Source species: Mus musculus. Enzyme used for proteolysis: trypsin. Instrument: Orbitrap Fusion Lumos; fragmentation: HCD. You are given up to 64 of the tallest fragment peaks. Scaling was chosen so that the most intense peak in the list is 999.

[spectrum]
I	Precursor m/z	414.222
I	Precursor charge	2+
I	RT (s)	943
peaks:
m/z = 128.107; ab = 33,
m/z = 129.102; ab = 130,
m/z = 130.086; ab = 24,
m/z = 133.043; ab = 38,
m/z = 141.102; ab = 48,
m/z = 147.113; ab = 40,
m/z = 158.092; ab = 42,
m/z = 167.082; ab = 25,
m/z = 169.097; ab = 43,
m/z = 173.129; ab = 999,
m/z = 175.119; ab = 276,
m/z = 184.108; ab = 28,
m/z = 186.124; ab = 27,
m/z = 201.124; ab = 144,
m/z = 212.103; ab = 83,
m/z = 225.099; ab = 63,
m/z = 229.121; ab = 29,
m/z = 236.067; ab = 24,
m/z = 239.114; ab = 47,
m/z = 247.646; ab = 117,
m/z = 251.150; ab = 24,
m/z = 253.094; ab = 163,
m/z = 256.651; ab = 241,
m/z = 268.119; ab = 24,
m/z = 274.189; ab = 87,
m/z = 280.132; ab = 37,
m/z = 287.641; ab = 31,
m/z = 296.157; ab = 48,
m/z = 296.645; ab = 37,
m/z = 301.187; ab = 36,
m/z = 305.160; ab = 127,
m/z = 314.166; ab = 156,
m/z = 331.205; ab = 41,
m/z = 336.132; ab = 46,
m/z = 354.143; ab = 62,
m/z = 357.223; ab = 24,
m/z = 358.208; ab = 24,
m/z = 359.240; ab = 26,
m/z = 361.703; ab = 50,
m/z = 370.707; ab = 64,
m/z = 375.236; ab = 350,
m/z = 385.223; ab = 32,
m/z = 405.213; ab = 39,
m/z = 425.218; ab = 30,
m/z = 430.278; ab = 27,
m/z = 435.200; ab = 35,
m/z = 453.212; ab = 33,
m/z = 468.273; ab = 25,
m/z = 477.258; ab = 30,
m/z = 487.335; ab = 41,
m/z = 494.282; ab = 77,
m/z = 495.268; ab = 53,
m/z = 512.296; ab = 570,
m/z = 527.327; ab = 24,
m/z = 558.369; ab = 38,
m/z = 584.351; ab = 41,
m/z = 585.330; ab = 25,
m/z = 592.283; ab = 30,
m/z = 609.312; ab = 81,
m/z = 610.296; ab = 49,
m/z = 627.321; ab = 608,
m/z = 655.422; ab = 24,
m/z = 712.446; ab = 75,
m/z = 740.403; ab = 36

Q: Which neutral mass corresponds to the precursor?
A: By the relation M = (m/z − 1.00728) × 2, M is 826.429 Da.

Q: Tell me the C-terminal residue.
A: Arginine [R].

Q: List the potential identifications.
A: SLDHTVR [firm, 99%]

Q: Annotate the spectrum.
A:
175.119 → y1
274.189 → y2
375.236 → y3
512.296 → y4
256.651 → y4 2+
627.321 → y5
314.166 → y5 2+
740.403 → y6
370.707 → y6 2+
201.124 → b2
453.212 → b4
158.092 → y1-NH3
357.223 → y3-H2O
358.208 → y3-NH3
494.282 → y4-H2O
495.268 → y4-NH3
247.646 → y4-H2O 2+
609.312 → y5-H2O
610.296 → y5-NH3
305.160 → y5-H2O 2+
361.703 → y6-H2O 2+
435.200 → b4-H2O
173.129 → a2
425.218 → a4
405.213 → precursor-H2O 2+
225.099 → int(DH-CO)
229.121 → int(LD)
239.114 → int(HT)
253.094 → int(DH)
336.132 → int(DHT-H2O)
354.143 → int(DHT)